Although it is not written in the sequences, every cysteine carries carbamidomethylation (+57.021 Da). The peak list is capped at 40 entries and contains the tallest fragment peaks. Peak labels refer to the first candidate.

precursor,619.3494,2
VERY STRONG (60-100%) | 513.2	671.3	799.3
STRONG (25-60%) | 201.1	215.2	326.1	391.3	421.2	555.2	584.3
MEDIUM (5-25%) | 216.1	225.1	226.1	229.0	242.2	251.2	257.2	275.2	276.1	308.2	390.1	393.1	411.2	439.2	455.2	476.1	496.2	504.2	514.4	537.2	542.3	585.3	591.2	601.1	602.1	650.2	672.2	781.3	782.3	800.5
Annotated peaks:
y4	513.2
y5 +A	584.3
y6 +S	671.3
y7 +Q	799.3
b2 +[Gln->pyro-Glu]-QI	225.1
b3 +T	326.1
b4 +I	439.2
y4-NH3	496.2
y7-NH3	782.3
y7-H2O++	391.3
b3-H2O	308.2
b4-H2O	421.2
a4	411.2
y5 isotope	585.3
y6 isotope	672.2
y7 isotope	800.5
Candidates, best first:
- [Gln->pyro-Glu]-QITIQSAPQIR (prob. 99%)
Mods: cyclisation to pyroglutamate on the N-terminus | Formula: C54H92N16O17 | Theoretical neutral mass: 1236.6826 Da | Cleavages seen: 6 of 10 | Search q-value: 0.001 | Precursor neutral mass: 1236.684 Da | Residues the ladder does not order: Q1-I2, P8-R11

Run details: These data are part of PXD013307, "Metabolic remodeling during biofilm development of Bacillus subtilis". The sample was sourced from Bacillus subtilis subsp. subtilis NCIB 3610 = ATCC 6051 = DSM 10. Conditions of this sample: strain: NCIB 3610; material: pellicle biofilm cells; time: 28 h. Digestion was done with trypsin. Fragmentation was carried out by HCD. Low-resolution MS/MS; allow 0.5 m/z on fragment masses.